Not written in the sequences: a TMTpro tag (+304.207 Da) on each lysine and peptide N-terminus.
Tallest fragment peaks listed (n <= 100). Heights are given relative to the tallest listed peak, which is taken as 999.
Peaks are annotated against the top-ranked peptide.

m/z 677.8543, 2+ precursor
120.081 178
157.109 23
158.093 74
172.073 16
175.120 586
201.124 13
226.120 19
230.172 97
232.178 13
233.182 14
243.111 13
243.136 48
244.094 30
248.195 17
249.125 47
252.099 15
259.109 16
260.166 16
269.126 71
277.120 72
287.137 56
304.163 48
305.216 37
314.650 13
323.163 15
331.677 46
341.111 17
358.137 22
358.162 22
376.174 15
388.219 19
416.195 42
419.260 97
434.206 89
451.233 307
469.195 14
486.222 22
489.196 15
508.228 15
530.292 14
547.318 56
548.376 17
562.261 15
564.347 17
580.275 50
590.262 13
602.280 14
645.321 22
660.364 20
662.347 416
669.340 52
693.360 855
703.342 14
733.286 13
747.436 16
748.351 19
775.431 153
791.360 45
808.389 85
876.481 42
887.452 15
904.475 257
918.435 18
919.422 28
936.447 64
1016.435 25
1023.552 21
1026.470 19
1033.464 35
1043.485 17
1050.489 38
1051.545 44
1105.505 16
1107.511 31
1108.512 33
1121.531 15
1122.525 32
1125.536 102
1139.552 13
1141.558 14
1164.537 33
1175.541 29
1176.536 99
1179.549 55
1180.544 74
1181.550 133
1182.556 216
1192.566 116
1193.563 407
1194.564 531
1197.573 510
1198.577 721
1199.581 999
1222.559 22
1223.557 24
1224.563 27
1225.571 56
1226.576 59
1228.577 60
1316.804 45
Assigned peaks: 175.120 y1+ +R, 304.163 y2+ +E, 451.233 y3+ +F, 580.275 y4+ +E, 693.360 y5+ +L, 808.389 y6+ +D, 936.447 y7+ +Q, 419.260 b1+ +N, 547.318 b2+ +Q, 662.347 b3+ +D, 775.431 b4+ +L, 904.475 b5+ +E, 1051.545 b6+ +F, 157.109 y1-H2O+, 158.093 y1-NH3+, 287.137 y2-NH3+, 434.206 y3-NH3+, 562.261 y4-H2O+, 791.360 y6-NH3+, 918.435 y7-H2O+, 919.422 y7-NH3+, 530.292 b2-NH3+, 645.321 b3-NH3+, 887.452 b5-NH3+, 747.436 a4+, 876.481 a5+, 1023.552 a6+, 669.340 precursor-NH3++, 358.162 int DLE, 486.222 int QDLE, 120.081 imm F, 305.216 cleaved tag
Match: NQDLEFER (0.99)
Mods: only the fixed ones; Calculated mass: 1353.6849 Da; Mass error: +6.7 ppm; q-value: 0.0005; Source protein: Cytoplasmic aconitate hydratase (Aco1, P28271); Species: Mus musculus; Neutral mass: 1353.694 Da

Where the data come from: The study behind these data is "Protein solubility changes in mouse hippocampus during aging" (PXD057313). Sample organism: Mus musculus. Conditions of this sample: run type: fraction series; material: hippocampus; fraction: 20. Protein digestion was performed with trypsin. Setup: Orbitrap Exploris 480, HCD.